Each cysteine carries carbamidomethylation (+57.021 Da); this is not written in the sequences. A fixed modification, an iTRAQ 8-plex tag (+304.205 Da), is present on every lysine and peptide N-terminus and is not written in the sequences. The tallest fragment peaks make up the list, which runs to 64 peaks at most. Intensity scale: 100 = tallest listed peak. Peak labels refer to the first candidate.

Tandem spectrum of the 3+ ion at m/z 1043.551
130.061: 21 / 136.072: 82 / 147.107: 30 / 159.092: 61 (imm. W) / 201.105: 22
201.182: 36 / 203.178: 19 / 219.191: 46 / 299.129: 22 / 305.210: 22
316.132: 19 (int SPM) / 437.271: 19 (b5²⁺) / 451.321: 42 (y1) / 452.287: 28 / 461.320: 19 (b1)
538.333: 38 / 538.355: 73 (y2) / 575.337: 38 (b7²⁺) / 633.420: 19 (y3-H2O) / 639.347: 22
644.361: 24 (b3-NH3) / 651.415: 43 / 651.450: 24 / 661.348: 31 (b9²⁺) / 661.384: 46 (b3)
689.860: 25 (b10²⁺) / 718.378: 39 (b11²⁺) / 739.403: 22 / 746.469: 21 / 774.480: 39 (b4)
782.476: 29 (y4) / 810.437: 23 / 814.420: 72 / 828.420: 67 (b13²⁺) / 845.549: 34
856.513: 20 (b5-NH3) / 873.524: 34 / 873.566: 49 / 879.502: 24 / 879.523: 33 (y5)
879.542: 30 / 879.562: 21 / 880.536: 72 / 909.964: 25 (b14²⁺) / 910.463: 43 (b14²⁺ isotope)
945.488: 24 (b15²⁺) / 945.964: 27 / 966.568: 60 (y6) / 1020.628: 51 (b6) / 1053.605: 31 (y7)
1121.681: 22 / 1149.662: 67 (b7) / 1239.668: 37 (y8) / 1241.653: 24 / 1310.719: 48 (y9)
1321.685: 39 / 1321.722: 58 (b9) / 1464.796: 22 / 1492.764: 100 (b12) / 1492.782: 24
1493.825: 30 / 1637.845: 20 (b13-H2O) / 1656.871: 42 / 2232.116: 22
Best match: RAEIVFEGDGGGYYAWSSPMLSK 0.99
PTMs: only the fixed ones
Molecular formula: C128[13C]14H214N34[15N]2O41S
Monoisotopic mass: 3127.5898 Da
Species: Arachis hypogaea

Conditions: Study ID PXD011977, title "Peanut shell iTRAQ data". The sample was sourced from Arachis hypogaea. Sample conditions: run type: fraction series; material: shell; extract: high-pH reversed-phase peptide fraction; itraq channels: mixed treatment conditions. Proteins were cut into peptides with trypsin. The instrument was TripleTOF 5600.